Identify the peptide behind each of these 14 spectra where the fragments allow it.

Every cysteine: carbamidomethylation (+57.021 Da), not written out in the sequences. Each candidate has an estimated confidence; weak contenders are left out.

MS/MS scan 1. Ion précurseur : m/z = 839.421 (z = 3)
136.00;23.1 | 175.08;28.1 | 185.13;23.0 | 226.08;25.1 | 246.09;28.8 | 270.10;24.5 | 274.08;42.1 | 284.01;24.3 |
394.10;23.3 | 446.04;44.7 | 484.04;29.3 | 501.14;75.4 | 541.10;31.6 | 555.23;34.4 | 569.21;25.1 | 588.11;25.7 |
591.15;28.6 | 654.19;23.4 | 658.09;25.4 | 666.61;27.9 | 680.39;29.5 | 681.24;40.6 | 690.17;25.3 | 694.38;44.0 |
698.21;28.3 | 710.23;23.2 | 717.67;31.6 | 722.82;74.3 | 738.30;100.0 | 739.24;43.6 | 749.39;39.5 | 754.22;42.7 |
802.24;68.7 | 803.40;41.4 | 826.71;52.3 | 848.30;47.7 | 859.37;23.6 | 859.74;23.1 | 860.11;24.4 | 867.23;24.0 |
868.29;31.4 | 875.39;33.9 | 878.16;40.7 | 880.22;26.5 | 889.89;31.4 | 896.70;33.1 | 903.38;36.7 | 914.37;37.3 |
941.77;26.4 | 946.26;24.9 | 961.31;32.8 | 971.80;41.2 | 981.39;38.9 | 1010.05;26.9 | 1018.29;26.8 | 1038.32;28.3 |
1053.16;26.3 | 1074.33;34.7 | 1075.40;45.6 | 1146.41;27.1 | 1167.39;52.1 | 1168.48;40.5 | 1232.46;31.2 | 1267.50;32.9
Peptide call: unidentified

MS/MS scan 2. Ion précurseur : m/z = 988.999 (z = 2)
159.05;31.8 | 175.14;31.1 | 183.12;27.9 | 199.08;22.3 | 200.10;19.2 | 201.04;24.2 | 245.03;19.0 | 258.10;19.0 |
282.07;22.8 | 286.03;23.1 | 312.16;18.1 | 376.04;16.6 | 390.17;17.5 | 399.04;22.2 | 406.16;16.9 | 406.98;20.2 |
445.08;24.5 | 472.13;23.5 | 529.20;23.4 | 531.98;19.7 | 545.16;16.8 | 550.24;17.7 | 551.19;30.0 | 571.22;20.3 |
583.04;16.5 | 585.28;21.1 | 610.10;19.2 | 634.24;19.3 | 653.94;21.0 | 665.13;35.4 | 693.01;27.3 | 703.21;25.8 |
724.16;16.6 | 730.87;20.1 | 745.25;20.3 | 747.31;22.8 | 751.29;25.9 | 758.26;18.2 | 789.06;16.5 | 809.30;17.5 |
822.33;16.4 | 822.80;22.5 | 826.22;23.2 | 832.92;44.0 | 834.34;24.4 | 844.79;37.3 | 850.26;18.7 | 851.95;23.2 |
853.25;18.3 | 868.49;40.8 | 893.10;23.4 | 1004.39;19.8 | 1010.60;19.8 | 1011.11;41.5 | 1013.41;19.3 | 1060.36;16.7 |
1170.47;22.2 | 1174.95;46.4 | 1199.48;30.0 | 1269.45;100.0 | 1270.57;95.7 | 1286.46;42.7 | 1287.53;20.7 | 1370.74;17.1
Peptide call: not identified

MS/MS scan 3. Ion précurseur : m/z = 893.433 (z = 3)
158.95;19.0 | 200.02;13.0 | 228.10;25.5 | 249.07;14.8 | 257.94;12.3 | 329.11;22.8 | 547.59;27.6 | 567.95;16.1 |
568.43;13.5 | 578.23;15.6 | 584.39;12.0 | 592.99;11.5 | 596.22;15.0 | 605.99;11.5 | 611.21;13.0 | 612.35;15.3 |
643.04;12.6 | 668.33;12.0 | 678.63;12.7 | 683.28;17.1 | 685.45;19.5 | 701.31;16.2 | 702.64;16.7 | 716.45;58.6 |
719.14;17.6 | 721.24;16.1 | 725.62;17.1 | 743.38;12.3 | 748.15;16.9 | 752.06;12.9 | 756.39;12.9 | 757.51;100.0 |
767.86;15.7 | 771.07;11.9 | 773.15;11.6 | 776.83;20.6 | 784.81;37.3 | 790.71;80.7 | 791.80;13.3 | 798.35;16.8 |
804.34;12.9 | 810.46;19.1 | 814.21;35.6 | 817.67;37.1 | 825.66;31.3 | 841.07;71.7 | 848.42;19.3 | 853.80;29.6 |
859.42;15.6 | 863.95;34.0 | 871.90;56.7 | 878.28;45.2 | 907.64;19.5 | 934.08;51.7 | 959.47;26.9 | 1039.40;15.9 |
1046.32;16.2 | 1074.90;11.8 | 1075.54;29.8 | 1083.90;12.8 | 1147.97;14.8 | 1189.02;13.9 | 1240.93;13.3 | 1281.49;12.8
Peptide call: unknown

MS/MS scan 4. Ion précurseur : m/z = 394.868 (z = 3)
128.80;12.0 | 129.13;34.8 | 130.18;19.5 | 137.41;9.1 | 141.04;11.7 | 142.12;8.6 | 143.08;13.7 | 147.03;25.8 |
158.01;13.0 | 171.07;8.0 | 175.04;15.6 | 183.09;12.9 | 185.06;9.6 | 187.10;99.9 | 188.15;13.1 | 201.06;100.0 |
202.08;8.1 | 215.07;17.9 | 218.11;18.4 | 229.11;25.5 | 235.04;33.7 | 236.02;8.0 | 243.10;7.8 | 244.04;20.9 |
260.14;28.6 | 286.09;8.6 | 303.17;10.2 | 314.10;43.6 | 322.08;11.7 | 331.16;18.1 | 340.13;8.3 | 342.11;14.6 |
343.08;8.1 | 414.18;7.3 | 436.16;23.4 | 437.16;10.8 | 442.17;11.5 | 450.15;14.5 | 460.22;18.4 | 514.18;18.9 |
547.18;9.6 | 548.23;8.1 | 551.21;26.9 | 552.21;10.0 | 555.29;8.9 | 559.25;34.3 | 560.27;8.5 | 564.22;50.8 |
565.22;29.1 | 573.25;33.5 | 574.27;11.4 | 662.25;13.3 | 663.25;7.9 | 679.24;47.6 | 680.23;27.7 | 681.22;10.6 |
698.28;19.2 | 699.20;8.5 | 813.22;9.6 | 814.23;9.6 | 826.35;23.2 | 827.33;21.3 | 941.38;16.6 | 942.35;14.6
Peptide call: LGADFDNFRK, confident
Elemental formula: C53H79N15O16
Calculated monoisotopic mass: 1181.5829 Da
Cleavages seen: 8 of 9
Taxon: Trichodesmium erythraeum
Labelled peaks:
| m/z | ion |
|---|---|
| 129.13 | y1-H2O+ |
| 143.08 | a2+ |
| 147.03 | y1+ |
| 171.07 | b2+ |
| 286.09 | y2-NH3+ |
| 303.17 | y2+ |
| 340.13 | y5++ |
| 414.18 | y6++ |
| 450.15 | y3+ |
| 547.18 | y4-NH3+ |
| 564.22 | y4+ |
| 679.24 | y5+ |
| 680.23 | y5+ iso1 |
| 826.35 | y6+ |
| 941.38 | y7+ |

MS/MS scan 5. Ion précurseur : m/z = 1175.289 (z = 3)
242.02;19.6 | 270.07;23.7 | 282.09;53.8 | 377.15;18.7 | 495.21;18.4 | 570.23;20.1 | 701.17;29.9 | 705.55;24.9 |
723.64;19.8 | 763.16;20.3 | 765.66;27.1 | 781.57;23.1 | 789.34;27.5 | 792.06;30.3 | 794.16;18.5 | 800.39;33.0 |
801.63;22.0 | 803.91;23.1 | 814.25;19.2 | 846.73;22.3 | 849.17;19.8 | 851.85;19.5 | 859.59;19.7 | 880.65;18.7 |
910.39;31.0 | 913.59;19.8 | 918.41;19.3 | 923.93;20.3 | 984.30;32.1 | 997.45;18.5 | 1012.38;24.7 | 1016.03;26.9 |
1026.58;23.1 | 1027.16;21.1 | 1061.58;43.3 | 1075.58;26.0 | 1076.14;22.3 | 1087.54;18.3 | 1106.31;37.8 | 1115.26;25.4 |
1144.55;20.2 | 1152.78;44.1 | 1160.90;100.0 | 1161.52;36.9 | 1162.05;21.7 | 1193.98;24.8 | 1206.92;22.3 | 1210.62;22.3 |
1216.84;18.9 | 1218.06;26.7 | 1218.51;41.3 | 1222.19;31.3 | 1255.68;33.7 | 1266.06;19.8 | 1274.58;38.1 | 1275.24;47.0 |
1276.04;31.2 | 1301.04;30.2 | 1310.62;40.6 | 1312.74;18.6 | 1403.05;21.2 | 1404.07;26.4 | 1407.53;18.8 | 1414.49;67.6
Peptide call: no confident match

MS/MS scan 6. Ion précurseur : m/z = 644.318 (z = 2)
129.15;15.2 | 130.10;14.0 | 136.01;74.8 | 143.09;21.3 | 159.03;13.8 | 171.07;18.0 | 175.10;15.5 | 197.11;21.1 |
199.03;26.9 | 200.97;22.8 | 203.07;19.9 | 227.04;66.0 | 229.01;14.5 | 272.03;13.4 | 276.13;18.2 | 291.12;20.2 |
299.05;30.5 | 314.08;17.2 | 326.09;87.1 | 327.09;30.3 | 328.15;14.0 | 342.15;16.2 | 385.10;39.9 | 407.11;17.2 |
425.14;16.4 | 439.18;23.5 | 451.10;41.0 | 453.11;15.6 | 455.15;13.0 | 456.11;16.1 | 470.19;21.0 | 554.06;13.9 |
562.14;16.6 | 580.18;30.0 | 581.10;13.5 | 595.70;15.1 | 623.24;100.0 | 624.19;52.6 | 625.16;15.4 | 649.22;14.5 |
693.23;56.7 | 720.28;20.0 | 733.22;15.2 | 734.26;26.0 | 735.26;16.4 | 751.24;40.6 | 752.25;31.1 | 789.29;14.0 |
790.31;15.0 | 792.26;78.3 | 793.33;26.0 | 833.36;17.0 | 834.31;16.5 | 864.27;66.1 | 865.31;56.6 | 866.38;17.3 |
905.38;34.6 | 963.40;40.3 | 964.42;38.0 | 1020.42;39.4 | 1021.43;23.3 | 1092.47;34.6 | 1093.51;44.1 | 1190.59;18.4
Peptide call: YYQIALEMEK, fairly confident
Elemental formula: C59H90N12O18S
Calculated monoisotopic mass: 1286.6217 Da
Cleavages seen: 5 of 9
Taxon: Trichodesmium erythraeum
Labelled peaks:
| m/z | ion |
|---|---|
| 129.15 | y1-H2O+ |
| 276.13 | y2+ |
| 299.05 | a2+ |
| 407.11 | y3+ |
| 455.15 | b3+ |
| 649.22 | y5+ |
| 720.28 | y6+ |
| 734.26 | b6-H2O+ |
| 833.36 | y7+ |

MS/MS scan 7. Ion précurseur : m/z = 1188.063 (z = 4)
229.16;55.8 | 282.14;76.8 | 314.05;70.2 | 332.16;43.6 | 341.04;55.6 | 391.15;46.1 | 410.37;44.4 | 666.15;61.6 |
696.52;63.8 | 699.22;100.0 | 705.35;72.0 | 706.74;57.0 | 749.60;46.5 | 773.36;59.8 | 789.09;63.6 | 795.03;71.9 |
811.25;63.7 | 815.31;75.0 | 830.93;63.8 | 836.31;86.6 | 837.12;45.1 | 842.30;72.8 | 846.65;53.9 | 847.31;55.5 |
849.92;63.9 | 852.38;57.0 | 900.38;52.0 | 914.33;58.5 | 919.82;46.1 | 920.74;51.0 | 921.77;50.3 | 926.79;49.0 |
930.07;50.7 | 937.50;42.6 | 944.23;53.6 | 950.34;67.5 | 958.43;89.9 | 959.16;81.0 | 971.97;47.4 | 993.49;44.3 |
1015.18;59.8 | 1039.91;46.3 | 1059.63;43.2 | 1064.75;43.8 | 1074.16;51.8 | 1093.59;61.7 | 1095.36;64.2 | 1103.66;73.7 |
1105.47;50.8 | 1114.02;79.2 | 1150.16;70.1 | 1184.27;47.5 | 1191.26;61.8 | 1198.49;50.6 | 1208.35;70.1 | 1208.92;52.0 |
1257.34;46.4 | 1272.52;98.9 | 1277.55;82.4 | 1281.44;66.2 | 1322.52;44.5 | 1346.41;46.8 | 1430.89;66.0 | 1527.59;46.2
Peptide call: no reliable match

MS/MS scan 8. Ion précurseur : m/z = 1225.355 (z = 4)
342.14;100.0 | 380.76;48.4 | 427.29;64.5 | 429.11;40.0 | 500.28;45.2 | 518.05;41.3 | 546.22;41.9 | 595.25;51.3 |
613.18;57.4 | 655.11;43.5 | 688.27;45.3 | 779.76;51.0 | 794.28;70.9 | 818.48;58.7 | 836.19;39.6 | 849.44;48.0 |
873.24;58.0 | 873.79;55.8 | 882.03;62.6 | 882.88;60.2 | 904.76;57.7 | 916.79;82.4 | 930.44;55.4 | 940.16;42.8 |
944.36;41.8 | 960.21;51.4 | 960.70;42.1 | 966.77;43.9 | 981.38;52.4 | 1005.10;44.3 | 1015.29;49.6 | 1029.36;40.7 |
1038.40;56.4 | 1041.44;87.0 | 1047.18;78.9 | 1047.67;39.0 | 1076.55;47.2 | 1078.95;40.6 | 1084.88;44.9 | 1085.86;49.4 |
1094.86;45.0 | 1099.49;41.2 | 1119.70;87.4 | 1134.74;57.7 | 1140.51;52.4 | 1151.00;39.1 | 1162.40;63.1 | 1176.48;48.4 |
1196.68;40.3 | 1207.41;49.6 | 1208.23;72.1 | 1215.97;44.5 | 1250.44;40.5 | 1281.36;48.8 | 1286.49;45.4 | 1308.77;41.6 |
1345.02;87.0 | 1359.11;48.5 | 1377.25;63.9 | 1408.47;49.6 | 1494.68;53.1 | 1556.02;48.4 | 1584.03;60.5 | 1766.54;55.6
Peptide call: none found

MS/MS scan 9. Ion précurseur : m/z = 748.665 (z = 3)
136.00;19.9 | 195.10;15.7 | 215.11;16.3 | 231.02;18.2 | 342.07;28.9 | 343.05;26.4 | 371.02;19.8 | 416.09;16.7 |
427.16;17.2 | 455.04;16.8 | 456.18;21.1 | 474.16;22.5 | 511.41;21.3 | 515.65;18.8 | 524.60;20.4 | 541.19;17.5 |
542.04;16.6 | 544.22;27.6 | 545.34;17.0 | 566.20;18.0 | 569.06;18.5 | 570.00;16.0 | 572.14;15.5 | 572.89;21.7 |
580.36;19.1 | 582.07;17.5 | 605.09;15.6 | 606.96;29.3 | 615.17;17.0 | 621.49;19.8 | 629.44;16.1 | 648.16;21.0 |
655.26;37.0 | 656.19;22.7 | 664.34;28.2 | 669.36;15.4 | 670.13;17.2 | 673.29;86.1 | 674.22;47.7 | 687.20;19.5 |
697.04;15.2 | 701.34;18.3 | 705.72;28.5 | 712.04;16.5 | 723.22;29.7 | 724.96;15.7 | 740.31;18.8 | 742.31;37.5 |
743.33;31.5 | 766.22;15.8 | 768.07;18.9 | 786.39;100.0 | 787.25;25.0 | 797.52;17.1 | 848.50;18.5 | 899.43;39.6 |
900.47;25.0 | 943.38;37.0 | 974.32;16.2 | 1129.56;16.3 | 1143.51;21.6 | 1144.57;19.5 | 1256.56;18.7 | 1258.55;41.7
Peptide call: unassigned

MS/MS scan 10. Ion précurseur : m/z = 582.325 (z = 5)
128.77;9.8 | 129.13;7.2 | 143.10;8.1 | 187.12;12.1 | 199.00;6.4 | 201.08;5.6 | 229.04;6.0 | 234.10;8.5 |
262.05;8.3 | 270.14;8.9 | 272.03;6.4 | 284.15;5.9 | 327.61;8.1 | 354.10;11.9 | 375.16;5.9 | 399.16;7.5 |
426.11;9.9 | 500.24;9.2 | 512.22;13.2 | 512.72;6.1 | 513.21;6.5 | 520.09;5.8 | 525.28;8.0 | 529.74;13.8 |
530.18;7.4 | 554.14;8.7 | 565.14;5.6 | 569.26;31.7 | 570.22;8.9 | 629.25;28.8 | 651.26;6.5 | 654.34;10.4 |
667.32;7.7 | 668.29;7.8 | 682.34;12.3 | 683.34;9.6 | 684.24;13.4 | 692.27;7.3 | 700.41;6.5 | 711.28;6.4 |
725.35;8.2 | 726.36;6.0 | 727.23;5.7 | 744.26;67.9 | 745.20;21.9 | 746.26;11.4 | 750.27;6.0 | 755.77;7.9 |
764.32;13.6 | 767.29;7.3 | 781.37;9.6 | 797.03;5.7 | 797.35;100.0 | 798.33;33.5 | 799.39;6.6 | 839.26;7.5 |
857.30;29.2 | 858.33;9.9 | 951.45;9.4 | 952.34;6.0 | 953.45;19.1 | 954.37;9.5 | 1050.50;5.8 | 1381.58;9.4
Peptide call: unidentified

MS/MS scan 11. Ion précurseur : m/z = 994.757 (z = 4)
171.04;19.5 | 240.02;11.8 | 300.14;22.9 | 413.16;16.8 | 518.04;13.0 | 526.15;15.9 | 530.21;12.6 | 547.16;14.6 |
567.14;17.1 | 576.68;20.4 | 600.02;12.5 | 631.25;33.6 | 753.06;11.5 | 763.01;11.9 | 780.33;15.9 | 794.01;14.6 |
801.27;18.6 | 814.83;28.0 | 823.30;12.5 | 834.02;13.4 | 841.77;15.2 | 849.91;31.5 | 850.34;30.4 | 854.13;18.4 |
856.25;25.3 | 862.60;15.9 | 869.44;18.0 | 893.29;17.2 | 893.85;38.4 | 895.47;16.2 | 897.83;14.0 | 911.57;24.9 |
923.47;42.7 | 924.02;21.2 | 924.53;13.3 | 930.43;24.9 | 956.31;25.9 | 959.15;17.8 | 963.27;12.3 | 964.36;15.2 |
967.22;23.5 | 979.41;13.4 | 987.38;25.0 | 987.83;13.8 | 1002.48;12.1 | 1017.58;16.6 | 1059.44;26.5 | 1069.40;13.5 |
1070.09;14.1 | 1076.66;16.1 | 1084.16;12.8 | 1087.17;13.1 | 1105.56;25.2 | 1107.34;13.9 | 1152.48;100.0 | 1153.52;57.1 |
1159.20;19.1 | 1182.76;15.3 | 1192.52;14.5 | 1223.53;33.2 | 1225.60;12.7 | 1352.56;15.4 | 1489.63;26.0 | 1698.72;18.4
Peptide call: unassigned

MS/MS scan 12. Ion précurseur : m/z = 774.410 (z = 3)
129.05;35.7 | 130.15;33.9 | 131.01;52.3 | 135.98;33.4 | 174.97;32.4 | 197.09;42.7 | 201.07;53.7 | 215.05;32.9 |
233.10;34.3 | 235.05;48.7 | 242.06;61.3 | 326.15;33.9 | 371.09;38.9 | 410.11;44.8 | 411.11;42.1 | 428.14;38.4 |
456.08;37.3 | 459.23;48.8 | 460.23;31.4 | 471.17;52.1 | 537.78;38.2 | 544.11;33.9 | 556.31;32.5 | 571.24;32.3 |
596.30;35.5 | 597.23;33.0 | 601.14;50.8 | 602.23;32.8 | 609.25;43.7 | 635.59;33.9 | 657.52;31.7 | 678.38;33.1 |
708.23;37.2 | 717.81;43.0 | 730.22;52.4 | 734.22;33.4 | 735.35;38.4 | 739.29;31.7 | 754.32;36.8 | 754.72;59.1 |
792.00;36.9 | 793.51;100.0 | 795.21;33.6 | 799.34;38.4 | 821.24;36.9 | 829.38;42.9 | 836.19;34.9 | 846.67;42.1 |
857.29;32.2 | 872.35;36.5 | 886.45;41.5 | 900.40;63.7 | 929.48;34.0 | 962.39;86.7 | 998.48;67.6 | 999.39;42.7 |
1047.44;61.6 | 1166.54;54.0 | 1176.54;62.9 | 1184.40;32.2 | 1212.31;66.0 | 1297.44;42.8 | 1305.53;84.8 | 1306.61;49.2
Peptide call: not identified

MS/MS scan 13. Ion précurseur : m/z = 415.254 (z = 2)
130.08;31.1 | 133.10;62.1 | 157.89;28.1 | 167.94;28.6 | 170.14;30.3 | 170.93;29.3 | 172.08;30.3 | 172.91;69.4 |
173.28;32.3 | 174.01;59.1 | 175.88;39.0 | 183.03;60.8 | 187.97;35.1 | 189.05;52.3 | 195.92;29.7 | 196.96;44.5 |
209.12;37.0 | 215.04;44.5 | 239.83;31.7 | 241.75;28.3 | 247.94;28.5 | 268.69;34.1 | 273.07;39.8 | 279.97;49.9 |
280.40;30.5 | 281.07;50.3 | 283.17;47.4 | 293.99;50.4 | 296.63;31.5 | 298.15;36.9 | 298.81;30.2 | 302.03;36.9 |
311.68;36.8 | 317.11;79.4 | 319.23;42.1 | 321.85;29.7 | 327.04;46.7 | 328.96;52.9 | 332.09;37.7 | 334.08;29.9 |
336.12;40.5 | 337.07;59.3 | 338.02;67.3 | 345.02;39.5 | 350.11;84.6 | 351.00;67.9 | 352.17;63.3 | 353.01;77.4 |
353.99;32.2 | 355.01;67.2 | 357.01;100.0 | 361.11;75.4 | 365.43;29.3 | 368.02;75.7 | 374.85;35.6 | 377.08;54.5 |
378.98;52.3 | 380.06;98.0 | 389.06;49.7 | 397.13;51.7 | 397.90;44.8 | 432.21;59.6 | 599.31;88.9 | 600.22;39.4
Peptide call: none found

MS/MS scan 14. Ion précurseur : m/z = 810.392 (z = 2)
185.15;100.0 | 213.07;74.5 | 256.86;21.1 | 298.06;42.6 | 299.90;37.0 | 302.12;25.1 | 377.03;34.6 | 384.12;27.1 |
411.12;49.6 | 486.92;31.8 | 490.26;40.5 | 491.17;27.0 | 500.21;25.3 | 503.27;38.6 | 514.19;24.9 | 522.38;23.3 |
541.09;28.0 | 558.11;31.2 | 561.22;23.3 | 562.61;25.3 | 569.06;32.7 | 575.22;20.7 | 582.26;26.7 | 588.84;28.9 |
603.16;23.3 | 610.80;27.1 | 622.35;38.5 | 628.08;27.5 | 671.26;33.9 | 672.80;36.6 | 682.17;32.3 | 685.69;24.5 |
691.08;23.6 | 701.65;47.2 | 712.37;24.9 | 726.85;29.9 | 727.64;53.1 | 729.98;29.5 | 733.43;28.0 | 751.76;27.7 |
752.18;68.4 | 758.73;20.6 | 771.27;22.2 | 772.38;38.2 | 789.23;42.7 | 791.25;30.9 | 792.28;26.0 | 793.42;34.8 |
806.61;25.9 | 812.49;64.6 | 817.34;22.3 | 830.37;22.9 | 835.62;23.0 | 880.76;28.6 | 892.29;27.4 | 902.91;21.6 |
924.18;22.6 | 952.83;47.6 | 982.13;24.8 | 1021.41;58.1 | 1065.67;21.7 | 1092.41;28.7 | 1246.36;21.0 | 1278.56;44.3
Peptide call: IVTDPNSSSSEEGIGK, tentative
Labelled peaks:
| m/z | ion |
|---|---|
| 185.15 | a2+ |
| 213.07 | b2+ |
| 411.12 | b4-H2O+ |
| 503.27 | y5+ |
| 622.35 | b6-H2O+ |
| 806.61 | y8+ |
| 1246.36 | b12+ |

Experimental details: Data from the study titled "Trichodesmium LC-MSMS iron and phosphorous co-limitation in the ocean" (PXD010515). Sample organism: Trichodesmium erythraeum IMS101. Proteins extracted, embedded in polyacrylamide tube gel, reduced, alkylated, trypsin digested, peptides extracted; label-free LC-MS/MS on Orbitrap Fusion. Conditions of this sample: strain: IMS101. Peptides were produced with trypsin as the protease. Instrument: Orbitrap Fusion. Fragment tolerance: 0.5 m/z.